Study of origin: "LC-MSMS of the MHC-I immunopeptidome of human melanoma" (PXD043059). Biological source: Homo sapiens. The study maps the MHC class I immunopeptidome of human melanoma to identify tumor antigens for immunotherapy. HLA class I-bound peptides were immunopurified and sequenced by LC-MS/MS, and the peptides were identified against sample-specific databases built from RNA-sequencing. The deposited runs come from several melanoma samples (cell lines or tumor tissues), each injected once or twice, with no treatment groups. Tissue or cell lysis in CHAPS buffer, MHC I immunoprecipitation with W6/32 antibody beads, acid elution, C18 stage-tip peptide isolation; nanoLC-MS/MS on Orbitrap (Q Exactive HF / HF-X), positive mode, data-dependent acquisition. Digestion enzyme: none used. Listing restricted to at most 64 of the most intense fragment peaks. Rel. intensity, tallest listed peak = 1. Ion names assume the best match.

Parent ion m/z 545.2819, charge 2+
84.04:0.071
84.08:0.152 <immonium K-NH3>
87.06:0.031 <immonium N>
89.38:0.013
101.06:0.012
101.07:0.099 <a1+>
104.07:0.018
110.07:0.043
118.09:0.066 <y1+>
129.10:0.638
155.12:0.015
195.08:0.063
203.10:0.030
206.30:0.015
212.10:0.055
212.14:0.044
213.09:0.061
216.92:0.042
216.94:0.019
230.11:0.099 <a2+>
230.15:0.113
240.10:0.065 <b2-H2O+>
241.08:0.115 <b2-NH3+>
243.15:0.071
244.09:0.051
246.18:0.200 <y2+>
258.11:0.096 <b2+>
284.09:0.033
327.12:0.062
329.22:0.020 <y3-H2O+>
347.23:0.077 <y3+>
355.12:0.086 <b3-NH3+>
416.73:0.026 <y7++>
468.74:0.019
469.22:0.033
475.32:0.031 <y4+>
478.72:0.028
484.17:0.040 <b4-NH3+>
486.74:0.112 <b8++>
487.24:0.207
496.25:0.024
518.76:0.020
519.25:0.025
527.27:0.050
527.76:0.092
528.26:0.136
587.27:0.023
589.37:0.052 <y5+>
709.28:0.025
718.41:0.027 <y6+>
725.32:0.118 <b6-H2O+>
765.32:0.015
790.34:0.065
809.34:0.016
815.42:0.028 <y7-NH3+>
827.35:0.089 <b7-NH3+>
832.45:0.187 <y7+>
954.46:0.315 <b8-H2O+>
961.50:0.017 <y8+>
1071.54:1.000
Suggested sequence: QENENKTKV, 99%
PTMs: none
Calculated monoisotopic mass: 1088.5462 Da
Error: +2.8 ppm
Bond coverage: 8 of 8
From protein: AT-rich interactive domain-containing protein 5B (ARID5B, Q14865)
Location: 430-438